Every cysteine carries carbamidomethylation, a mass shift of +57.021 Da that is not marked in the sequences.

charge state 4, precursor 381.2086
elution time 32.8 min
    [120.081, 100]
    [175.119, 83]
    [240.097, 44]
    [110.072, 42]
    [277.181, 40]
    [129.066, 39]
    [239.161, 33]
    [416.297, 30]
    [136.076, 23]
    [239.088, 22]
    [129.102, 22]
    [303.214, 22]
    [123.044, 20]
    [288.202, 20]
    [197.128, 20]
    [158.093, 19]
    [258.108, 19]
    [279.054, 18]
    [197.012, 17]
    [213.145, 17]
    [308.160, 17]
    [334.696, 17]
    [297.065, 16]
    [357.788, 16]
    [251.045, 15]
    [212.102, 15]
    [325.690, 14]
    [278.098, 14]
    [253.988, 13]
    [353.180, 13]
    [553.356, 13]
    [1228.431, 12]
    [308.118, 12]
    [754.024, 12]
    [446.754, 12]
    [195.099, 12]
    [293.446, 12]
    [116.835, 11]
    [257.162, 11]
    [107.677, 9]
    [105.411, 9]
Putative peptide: EQIQNQLDHLKR
Assignment confidence: 0.99
Modifications: none | Chemical formula: C64H108N22O21 | Precursor error: -0.4 ppm | Backbone bonds with an ion: 6 of 11 | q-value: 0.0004
Explained peaks:
- Imm-H, 110.07
- y1-NH3, 158.09
- y1, 175.12
- b2-H2O, 240.10
- b2, 258.11
- y4++, 277.18
- y2, 303.21
- y5-H2O++, 325.69
- y5++, 334.70
- b3-H2O, 353.18
- y3, 416.30
- y7-NH3++, 446.75
- y4, 553.36

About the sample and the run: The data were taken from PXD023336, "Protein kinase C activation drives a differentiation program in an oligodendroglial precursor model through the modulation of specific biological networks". Species sampled: Homo sapiens. The sample: strain: MO3.13 oligodendroglial cell line; material: cells; treatment: untreated control; medium: DMEM high glucose with 10% FBS. The digesting enzyme was trypsin. Note that the data were acquired on Q Exactive with HCD fragmentation.